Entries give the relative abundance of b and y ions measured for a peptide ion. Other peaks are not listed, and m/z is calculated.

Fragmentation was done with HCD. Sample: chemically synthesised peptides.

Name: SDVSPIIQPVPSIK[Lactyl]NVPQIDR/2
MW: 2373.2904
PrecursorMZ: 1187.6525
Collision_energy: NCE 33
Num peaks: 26
175.119 16 y1
203.066 1 b2
290.146 3 y2
302.135 8 b3
389.167 9 b4
403.230 2 y3
486.219 11 b5
599.304 12 b6
628.341 36 y5
669.872 6 y11++
712.388 10 b7
727.410 6 y6
767.933 2 y13++
840.446 4 b8
841.453 9 y7
1036.567 2 b10
1041.569 8 y8
1154.653 3 y9
1241.685 4 y10
1338.738 62 y11
1437.806 5 y12
1534.859 100 y13
1647.895 5 b15
1662.917 16 y14
1776.001 8 y15
1986.138 2 y17

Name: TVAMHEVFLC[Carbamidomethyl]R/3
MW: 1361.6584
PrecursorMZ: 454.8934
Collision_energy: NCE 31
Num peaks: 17
175.119 100 y1
201.123 47 b2
298.155 9 y4++
335.150 6 y2
384.689 2 b7++
403.201 2 b4
448.234 11 y3
480.740 30 y7++
540.260 2 b5
546.260 20 y8++
581.778 43 y9++
595.302 23 y4
631.313 6 y10++
694.370 38 y5
768.371 4 b7
823.413 35 y6
960.472 17 y7

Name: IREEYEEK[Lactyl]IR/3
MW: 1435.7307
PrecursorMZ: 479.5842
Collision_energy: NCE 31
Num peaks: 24
144.605 1 y2++
175.119 46 y1
244.663 9 y3++
264.642 6 b4++
270.192 9 b2
288.203 46 y2
309.184 2 y4++
346.174 1 b5++
373.706 1 y5++
399.235 11 b3
410.695 2 b6++
455.237 1 y6++
488.319 60 y3
528.278 100 b4
575.275 1 b8++
617.362 87 y4
662.331 5 y9++
691.341 53 b5
746.404 32 y5
820.384 20 b6
909.468 2 y6
949.426 7 b7
1038.510 1 y7
1149.542 1 b8

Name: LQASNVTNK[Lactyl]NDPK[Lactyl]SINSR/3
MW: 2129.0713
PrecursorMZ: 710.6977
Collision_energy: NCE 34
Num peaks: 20
175.119 14 y1
242.150 25 b2
262.151 6 y2
313.187 8 b3
376.194 16 y3
437.243 35 y7++
489.278 12 y4
514.262 3 b5
514.772 2 b9++
576.310 42 y5
613.330 7 b6
776.426 11 y6
828.421 3 b8
873.479 100 y7
988.506 16 y8
1102.549 15 y9
1142.580 3 b10
1302.665 4 y10
1416.708 2 y11
1517.755 2 y12

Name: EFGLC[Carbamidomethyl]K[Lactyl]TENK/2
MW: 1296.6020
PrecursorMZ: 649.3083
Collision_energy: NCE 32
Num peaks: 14
147.113 56 y1
261.156 41 y2
277.118 22 b2
334.140 19 b3
390.198 14 y3
454.713 75 b7++
482.742 2 y7++
491.246 49 y4
511.253 5 y8++
584.787 4 y9++
691.362 47 y5
908.418 100 b7
1021.498 9 y8
1151.504 6 b9

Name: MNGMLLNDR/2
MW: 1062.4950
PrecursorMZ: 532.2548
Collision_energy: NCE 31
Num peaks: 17
175.119 52 y1
246.091 36 b2
259.140 1 y4++
290.146 10 y2
303.112 54 b3
315.682 2 y5++
381.202 2 y6++
404.189 38 y3
409.713 1 y7++
434.153 4 b4
466.735 1 y8++
517.273 86 y4
630.357 100 y5
660.321 1 b6
761.397 22 y6
818.419 92 y7
932.462 41 y8

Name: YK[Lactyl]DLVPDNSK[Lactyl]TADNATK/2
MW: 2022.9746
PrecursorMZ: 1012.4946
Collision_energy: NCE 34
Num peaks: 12
147.113 10 y1
319.198 5 y3
364.187 36 b2
433.241 8 y4
479.214 100 b3
548.267 10 y5
592.298 20 b4
619.305 11 y6
691.366 8 b5
720.352 14 y7
1333.623 69 y12
1432.691 8 y13